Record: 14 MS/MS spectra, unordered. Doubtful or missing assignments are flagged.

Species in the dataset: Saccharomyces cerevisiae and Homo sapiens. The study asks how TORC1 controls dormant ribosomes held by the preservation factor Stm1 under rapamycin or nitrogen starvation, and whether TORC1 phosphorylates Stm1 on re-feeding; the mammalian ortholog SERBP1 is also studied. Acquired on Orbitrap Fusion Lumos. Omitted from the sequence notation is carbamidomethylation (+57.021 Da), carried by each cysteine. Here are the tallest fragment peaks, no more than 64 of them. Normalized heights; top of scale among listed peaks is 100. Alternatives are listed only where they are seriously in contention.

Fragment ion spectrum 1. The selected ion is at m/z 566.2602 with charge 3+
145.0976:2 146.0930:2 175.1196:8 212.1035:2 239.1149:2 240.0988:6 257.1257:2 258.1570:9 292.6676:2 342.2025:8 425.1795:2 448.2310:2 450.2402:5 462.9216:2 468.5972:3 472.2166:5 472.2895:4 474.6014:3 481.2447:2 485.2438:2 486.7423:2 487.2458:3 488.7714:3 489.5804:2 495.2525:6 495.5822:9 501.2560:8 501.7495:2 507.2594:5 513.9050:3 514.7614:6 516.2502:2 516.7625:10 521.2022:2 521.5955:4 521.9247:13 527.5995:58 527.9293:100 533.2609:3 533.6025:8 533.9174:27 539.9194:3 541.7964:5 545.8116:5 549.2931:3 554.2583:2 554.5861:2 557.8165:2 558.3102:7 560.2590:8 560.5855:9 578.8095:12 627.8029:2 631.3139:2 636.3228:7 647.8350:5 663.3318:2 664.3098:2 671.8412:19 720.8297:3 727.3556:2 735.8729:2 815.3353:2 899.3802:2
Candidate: QQADKESEVS(ph)PSRR, probable
Backbone bonds with an ion: 4 of 13; Neutral mass: 1695.759 Da
Assignments: 175.1196: y1 | 239.1149: b2-H2O | 240.0988: b2-NH3 | 257.1257: b2 | 258.1570: y4²⁺ | 292.6676: y5-H3PO4²⁺ | 342.2025: y6-H3PO4²⁺ | 425.1795: b4-H2O | 450.2402: y8-H3PO4²⁺ | 514.7614: y9-H3PO4²⁺ | 533.6025: precursor-H3PO4³⁺ | 554.2583: b5-NH3 | 560.2590: precursor-H2O³⁺ | 560.5855: precursor-NH3³⁺ | 578.8095: y10-H3PO4²⁺ | 627.8029: y10²⁺ | 636.3228: y11-H3PO4²⁺ | 671.8412: y12-H3PO4²⁺ | 720.8297: y12²⁺ | 735.8729: y13-H3PO4²⁺ | 899.3802: b8-NH3

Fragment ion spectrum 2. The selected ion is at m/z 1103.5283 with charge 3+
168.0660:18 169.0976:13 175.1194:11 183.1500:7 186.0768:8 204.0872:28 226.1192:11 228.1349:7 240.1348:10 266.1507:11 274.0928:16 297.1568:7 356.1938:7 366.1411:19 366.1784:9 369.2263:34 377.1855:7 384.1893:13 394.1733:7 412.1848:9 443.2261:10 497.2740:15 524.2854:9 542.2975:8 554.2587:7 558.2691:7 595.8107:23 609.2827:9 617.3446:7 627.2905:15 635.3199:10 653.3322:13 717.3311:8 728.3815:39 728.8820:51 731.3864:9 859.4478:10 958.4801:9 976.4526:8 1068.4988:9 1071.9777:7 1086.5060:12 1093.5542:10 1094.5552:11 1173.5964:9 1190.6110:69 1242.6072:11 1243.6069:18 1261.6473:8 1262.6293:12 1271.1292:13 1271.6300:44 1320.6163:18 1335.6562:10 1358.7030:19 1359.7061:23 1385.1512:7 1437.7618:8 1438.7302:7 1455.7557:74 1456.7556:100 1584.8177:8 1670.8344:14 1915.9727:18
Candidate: none found
Neutral mass: 3307.563 Da

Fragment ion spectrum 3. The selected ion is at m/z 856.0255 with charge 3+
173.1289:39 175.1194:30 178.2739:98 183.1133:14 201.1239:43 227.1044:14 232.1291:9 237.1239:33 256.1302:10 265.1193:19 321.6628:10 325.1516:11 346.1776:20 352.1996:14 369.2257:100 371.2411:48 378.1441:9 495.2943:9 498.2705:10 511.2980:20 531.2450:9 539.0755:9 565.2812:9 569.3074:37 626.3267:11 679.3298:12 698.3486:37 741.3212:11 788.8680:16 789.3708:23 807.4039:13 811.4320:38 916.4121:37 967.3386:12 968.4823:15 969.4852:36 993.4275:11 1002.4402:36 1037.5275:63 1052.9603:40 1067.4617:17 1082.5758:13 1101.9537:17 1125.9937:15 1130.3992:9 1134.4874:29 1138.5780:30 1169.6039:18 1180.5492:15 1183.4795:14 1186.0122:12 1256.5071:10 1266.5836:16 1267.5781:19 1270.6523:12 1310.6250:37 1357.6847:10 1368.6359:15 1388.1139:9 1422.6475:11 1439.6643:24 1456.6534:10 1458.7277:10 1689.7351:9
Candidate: VTYTGDGS(ph)EHEGDTPELEAEPPR, confident
Backbone bonds with an ion: 13 of 22; Neutral mass: 2565.055 Da
Assignments: 173.1289: a2 | 175.1194: y1 | 183.1133: b2-H2O | 201.1239: b2 | 227.1044: PE internal | 237.1239: TY-CO internal | 265.1193: TY internal | 346.1776: b3-H2O | 352.1996: y3-NH3 | 369.2257: y3 | 498.2705: y4 | 569.3074: y5 | 698.3486: y6 | 788.8680: y14²⁺ | 789.3708: y14²⁺ M+1 | 811.4320: y7 | 916.4121: y17-H3PO4²⁺ | 1002.4402: y19-H3PO4²⁺ | 1037.5275: y9 | 1052.9603: y20-H3PO4²⁺ | 1101.9537: y20²⁺ | 1134.4874: y21-H3PO4²⁺ | 1138.5780: y10 | 1183.4795: y21²⁺ | 1310.6250: y12 | 1422.6475: y13-NH3 | 1439.6643: y13

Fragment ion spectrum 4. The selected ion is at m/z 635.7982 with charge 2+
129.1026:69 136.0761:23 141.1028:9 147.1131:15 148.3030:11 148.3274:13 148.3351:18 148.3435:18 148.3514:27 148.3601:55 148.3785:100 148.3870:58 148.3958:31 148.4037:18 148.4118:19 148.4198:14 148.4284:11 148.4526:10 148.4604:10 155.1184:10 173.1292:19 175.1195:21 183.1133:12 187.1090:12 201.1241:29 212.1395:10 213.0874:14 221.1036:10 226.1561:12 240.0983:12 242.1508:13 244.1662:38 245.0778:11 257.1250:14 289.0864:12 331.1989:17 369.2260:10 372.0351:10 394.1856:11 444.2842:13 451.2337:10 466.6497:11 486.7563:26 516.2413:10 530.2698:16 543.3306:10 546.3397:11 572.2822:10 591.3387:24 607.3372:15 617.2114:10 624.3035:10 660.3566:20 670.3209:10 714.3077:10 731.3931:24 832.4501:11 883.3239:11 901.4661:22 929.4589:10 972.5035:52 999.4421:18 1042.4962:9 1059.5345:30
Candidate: LSAS(ph)TASELSPK, probable
Backbone bonds with an ion: 9 of 11; Neutral mass: 1269.582 Da
Assignments: 129.1026: y1-H2O | 147.1131: y1 | 173.1292: a2 | 183.1133: b2-H2O | 201.1241: b2 | 226.1561: y2-H2O | 244.1662: y2 | 331.1989: y3 | 444.2842: y4 | 451.2337: y9-H3PO4²⁺ | 486.7563: y10-H3PO4²⁺ | 530.2698: y11-H3PO4²⁺ | 660.3566: y6 | 731.3931: y7 | 832.4501: y8 | 901.4661: y9-H3PO4 | 929.4589: b10-H3PO4 | 972.5035: y10-H3PO4 | 999.4421: y9 | 1059.5345: y11-H3PO4

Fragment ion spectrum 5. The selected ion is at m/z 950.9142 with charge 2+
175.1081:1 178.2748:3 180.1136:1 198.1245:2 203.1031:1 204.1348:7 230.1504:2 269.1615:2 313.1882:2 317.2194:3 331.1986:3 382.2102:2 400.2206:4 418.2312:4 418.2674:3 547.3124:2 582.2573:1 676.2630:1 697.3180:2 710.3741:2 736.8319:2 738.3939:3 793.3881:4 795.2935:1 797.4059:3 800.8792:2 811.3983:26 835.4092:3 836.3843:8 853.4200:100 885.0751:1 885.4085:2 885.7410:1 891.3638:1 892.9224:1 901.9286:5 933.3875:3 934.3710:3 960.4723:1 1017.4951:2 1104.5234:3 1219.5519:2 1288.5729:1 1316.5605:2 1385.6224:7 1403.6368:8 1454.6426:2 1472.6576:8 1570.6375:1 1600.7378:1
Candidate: TTKSPS(ph)DSGYSYETIGK, possible or TTKS(ph)PSDSGYSYETIGK, unlikely
Neutral mass: 1899.814 Da
Assignments under the best match: 175.1081: a2 | 203.1031: b2 | 204.1348: y2 | 313.1882: b3-H2O | 317.2194: y3 | 331.1986: b3 | 400.2206: b4-H2O | 418.2312: b4 | 418.2674: y4 | 547.3124: y5 | 710.3741: y6 | 736.8319: y14-H3PO4²⁺ | 797.4059: y7 | 800.8792: y15-H3PO4²⁺ | 901.9286: precursor-H3PO4²⁺ | 960.4723: y8 | 1017.4951: y9 | 1104.5234: y10 | 1219.5519: y11 | 1288.5729: y12-H3PO4 | 1472.6576: y14-H3PO4 | 1570.6375: y14

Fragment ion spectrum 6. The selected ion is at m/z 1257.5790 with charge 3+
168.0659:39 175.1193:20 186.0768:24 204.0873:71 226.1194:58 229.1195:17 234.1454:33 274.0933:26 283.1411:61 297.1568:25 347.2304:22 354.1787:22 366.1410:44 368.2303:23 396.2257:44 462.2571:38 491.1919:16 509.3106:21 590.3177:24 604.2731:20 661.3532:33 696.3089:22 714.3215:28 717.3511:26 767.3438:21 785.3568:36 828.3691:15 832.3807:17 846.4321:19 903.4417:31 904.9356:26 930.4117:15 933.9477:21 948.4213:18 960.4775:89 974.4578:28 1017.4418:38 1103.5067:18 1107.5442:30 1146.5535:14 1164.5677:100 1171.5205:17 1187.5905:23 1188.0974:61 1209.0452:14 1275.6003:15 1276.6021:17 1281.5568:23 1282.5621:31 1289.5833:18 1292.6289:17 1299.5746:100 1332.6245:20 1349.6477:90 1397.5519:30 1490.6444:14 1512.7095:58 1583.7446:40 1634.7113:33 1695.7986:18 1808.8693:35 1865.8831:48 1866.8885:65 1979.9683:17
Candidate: ASGAGGAGGQAYS(ph)PGQPQGLLGPQAYGQGFGGGQAQDLSK, confident
Backbone bonds with an ion: 19 of 39; Neutral mass: 3769.715 Da
Assignments: 226.1194: QP internal | 229.1195: DL internal | 234.1454: y2 | 283.1411: PGQ internal | 297.1568: PQA internal | 347.2304: y3 | 354.1787: QPQ internal | 396.2257: PQGL internal | 462.2571: y4 | 509.3106: PQGLL internal | 590.3177: y5 | 661.3532: y6 | 696.3089: b10-H2O | 714.3215: b10 | 767.3438: b11-H2O | 785.3568: b11 | 846.4321: y8 | 904.9356: y18²⁺ | 930.4117: b12-H2O | 948.4213: b12 | 960.4775: y10 | 1017.4418: b13-H3PO4 | 1107.5442: y11 | 1146.5535: y12-H2O | 1164.5677: y12 | 1171.5205: b15-H3PO4 | 1187.5905: y24²⁺ | 1188.0974: y24²⁺ M+1 | 1275.6003: y13-NH3 | 1276.6021: y13-NH3 M+1 | 1292.6289: y13 | 1299.5746: b16-H3PO4 | 1332.6245: y14-NH3 | 1349.6477: y14 | 1397.5519: b16 | 1512.7095: y15 | 1583.7446: y16 | 1808.8693: y18 | 1865.8831: y19 | 1866.8885: y19 M+1

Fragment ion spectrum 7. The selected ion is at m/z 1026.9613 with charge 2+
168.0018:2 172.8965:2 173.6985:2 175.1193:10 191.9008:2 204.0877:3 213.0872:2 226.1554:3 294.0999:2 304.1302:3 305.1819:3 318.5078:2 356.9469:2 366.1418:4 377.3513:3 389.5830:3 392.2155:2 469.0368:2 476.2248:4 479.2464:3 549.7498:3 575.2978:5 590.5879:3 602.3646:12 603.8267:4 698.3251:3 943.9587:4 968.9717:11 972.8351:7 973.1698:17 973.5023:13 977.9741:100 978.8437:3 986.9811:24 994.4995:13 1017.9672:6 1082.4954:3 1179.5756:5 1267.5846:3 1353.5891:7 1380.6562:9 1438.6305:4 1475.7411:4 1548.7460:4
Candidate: none found
Neutral mass: 2051.908 Da

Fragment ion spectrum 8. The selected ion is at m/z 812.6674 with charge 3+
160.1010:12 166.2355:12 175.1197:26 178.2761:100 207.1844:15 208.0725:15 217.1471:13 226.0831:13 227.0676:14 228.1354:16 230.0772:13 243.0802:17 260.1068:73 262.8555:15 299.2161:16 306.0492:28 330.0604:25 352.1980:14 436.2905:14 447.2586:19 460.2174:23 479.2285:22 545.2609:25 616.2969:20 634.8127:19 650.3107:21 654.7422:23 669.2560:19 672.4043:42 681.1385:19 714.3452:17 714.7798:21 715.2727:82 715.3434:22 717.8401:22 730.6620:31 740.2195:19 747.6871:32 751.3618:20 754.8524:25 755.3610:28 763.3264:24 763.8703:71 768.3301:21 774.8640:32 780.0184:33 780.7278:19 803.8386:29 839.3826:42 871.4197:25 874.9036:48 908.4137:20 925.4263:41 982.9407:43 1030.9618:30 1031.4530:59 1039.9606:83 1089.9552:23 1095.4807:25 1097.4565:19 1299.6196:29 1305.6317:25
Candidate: MQNDTAENETTEKEEKS(ph)ESR, likely or MQNDTAENETTEKEEKSES(ph)R, unlikely
Neutral mass: 2434.980 Da
Assignments under the best match: 175.1197: y1 | 243.0802: b2-NH3 | 260.1068: b2 | 460.2174: y4-H3PO4 | 669.2560: y5-NH3 | 717.8401: y12-H3PO4²⁺ | 774.8640: y13-H3PO4²⁺ | 780.0184: precursor-H3PO4³⁺ | 839.3826: y14-H3PO4²⁺ | 874.9036: y15-H3PO4²⁺ | 925.4263: y16-H3PO4²⁺ | 982.9407: y17-H3PO4²⁺ | 1039.9606: y18-H3PO4²⁺ | 1305.6317: y11-H3PO4

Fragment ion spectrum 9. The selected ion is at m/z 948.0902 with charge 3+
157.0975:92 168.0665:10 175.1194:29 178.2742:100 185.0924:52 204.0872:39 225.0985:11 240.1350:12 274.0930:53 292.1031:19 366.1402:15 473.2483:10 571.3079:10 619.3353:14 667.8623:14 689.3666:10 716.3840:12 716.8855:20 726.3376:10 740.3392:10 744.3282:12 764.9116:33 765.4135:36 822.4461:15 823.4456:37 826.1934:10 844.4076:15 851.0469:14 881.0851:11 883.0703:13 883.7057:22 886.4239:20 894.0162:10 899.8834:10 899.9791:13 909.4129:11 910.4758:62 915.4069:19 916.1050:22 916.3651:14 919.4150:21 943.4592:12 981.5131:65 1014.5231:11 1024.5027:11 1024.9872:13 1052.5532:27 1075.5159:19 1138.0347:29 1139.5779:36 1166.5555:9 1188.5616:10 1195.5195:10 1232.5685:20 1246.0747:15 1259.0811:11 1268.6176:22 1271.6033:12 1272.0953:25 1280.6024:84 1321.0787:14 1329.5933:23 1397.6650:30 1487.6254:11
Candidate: not identified
Neutral mass: 2841.249 Da

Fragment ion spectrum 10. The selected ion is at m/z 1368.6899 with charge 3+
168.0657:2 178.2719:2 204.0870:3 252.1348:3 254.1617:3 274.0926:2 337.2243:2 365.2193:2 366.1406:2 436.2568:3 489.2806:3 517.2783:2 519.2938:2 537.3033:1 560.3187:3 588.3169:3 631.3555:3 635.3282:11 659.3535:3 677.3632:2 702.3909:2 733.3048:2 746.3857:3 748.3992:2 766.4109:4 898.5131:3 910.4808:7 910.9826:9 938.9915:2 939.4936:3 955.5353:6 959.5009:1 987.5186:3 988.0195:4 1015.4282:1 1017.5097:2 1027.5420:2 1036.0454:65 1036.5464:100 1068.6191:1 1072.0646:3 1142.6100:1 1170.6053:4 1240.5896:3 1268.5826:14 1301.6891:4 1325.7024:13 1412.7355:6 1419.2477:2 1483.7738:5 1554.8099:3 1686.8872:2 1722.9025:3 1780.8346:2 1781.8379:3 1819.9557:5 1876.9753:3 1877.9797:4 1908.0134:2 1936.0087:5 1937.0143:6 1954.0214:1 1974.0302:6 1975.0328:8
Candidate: not identified
Neutral mass: 4103.048 Da

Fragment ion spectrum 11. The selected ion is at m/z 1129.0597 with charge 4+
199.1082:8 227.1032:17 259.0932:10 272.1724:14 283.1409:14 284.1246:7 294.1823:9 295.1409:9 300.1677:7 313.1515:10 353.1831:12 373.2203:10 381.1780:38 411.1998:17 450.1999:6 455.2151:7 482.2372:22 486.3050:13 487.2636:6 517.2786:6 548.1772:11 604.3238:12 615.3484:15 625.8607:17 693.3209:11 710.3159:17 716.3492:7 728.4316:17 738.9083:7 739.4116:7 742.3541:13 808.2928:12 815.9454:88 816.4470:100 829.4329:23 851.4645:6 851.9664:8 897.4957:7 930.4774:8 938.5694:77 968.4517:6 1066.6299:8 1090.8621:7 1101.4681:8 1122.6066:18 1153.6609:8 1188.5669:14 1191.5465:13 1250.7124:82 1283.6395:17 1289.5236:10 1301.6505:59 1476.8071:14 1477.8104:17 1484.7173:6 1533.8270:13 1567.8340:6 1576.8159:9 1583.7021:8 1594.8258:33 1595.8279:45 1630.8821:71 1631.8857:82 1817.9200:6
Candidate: unidentified
Neutral mass: 4512.210 Da

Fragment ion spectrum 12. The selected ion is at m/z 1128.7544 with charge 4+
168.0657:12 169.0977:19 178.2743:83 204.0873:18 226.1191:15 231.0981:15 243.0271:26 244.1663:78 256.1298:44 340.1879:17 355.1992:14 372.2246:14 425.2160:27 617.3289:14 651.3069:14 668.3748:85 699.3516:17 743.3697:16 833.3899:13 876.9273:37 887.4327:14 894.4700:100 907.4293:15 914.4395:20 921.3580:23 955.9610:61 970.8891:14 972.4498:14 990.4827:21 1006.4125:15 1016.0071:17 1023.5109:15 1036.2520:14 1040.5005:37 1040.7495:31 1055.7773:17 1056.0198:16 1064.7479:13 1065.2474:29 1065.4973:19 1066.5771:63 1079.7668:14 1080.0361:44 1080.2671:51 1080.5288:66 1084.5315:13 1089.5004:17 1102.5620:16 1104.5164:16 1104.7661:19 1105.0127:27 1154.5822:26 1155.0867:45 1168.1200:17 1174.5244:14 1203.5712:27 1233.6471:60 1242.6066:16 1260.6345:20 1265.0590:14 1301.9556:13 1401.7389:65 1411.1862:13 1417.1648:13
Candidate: unassigned
Neutral mass: 4510.988 Da

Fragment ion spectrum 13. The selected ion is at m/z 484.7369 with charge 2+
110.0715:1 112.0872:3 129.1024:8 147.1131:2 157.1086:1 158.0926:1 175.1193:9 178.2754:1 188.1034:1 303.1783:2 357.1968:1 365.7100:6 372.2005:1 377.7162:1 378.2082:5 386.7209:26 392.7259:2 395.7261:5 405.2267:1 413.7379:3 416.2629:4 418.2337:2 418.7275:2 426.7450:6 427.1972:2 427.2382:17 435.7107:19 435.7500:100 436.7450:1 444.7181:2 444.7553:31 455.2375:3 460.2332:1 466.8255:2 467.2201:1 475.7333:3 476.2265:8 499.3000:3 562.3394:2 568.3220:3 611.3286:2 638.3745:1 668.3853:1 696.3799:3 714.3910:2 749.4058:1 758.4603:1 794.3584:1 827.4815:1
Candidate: unassigned
Neutral mass: 967.459 Da

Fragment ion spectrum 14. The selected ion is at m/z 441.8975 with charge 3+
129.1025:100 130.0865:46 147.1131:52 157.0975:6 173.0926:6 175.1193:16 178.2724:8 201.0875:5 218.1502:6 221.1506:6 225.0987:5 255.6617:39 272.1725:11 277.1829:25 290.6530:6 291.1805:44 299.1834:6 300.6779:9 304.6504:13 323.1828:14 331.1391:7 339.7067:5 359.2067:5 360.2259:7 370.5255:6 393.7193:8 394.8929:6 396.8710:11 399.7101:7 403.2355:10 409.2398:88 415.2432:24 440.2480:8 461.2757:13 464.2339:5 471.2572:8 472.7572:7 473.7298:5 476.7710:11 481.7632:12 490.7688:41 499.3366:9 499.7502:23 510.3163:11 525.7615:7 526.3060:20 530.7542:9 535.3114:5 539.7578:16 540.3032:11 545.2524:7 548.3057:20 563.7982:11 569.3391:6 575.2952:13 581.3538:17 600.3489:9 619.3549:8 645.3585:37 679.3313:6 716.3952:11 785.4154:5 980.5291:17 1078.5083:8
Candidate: no confident match
Neutral mass: 1322.671 Da